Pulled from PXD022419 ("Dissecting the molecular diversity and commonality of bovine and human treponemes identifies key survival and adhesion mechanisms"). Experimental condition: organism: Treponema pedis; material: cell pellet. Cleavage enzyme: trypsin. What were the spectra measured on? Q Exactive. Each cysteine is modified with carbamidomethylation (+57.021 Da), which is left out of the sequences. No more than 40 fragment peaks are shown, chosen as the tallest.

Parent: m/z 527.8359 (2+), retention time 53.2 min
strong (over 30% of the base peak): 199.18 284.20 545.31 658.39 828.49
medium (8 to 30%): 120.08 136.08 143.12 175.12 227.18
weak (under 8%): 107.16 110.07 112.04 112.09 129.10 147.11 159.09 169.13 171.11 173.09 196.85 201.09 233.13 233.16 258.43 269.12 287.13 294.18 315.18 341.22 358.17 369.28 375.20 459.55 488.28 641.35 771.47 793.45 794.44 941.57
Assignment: LIGIIGIAER
Probability correct: 99%
PTMs: none; Formula: C48H87N13O13; Error: +2.5 ppm; Share of listed intensity explained: 82%; Bond coverage: 7 of 9; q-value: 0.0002; Measured neutral mass: 1053.657 Da; Stretches of unproven order: A8-E9
Marked peaks: 175.12 -> y1 | 375.20 -> y3 | 488.28 -> y4 | 545.31 -> y5 | 658.39 -> y6 | 771.47 -> y7 | 828.49 -> y8 | 227.18 -> b2 | 284.20 -> b3 | 287.13 -> y2-NH3 | 358.17 -> y3-NH3 | 199.18 -> a2 | 143.12 -> internal-IG-CO | 171.11 -> internal-IG | 173.09 -> internal-AE-CO | 201.09 -> internal-AE | 341.22 -> internal-GIIG | 112.09 -> immonium R-NH3